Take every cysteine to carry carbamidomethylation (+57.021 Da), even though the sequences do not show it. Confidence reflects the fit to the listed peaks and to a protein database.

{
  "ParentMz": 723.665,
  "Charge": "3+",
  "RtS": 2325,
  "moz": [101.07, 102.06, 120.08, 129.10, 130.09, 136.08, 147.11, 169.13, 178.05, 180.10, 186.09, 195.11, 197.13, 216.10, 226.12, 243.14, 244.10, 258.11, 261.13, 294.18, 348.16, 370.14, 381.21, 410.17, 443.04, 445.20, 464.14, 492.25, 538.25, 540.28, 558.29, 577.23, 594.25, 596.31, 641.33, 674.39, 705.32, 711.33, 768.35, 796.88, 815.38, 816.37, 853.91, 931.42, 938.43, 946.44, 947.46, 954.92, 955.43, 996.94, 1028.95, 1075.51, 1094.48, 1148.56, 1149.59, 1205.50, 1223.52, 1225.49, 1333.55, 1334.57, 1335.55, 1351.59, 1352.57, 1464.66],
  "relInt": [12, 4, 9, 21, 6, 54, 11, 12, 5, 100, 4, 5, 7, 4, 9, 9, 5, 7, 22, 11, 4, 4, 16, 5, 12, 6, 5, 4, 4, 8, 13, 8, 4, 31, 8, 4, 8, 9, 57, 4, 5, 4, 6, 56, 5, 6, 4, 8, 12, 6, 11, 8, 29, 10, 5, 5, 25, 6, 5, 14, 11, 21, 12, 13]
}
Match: IM[Oxidation]SDNKIQEYYGDSQSFK, near certain, 99%
Modifications: oxidation on M2
Formula: C94H141N23O34S
Calculated monoisotopic mass: 2167.9732 Da
Explained intensity: 66%
Observed mass: 2167.973 Da
Order not fixed by the main ion series: I1-M2, S14-Q15
Annotated peaks: [(147.11, "y1"), (294.18, "y2"), (381.21, "y3"), (596.31, "y5"), (711.33, "y6"), (768.35, "y7"), (931.42, "y8"), (1094.48, "y9"), (1223.52, "y10"), (1351.59, "y11"), (1464.66, "y12"), (796.88, "y13^2+"), (853.91, "y14^2+"), (954.92, "y16^2+"), (261.13, "b2"), (348.16, "b3"), (577.23, "b5"), (705.32, "b6"), (1075.51, "b9"), (538.25, "b9^2+"), (129.10, "y1-H2O"), (130.09, "y1-NH3"), (492.25, "y4-NH3"), (1205.50, "y10-H2O"), (1333.55, "y11-H2O"), (1334.57, "y11-NH3"), (197.13, "b2-CH4SO"), (641.33, "b6-CH4SO"), (216.10, "internal SQ"), (243.14, "internal NK"), (258.11, "internal QE"), (445.20, "internal SDNK"), (464.14, "internal M[Oxidation]SDN"), (101.07, "imm Q"), (102.06, "imm E"), (120.08, "imm F"), (136.08, "imm Y"), (955.43, "y16^2+ M+1")]

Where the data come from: Proteolysis was carried out with trypsin. Note that the data were acquired on Q Exactive with HCD fragmentation.